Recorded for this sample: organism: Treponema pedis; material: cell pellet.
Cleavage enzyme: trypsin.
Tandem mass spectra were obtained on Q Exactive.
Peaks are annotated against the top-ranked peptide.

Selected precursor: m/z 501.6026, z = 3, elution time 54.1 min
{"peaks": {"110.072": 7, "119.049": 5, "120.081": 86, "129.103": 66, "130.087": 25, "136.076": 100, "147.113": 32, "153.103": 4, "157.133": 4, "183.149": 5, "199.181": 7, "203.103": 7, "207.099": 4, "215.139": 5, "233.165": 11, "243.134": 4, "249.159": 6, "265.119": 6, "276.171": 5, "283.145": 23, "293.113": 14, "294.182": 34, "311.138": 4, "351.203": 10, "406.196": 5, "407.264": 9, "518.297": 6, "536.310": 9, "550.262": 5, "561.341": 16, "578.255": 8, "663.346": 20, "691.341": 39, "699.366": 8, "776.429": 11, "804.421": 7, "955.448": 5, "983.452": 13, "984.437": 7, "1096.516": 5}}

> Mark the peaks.
147.113: y1
294.182: y2
407.264: y3
536.310: y4
699.366: y5
691.341: b5
804.421: b6
1096.516: b8
129.103: y1-H2O
130.087: y1-NH3
276.171: y2-H2O
518.297: y4-H2O
249.159: a2
663.346: a5
776.429: a6
215.139: internal EI-CO
243.134: internal EI
265.119: internal YE-CO
293.113: internal YE
406.196: internal EIY
578.255: internal YREE
120.081: F immonium
136.076: Y immonium

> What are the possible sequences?
LYREEIYELFK
ID confidence: 0.99

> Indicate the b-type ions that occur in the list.
b5, b6 and b8.

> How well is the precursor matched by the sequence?
Calculated m/z: 501.6012; error: +2.9 ppm.

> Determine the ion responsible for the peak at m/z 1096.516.
The ion b8 accounts for m/z 1096.516: the first 8 residues (LYREEIYE), charge 1+.

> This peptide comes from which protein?
AMP-binding protein (TPE_0470, S6A2U2, Treponema pedis), residues 631 to 641.